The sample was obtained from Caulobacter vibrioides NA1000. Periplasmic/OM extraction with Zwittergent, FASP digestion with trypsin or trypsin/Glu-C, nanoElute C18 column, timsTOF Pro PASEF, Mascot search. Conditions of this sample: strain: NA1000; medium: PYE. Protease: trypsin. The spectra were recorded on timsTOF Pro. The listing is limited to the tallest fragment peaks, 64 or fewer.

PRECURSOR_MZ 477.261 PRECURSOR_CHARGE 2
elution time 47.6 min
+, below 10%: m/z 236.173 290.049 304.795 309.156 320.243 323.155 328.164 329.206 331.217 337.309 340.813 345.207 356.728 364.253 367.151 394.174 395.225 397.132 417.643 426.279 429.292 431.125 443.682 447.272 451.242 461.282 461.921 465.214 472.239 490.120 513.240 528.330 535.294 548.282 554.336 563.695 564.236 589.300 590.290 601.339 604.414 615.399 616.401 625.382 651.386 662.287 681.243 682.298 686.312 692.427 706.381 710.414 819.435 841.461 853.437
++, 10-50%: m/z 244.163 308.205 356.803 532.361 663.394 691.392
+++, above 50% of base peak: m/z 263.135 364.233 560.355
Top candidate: LLHPVMPF - 70%
Observed mass: 952.507 Da
Fragment matches: 263.135 (y2) | 328.164 (int PVM) | 364.233 (b3) | 394.174 (y3) | 461.282 (b4) | 560.355 (b5) | 590.290 (y5) | 663.394 (a6) | 691.392 (b6)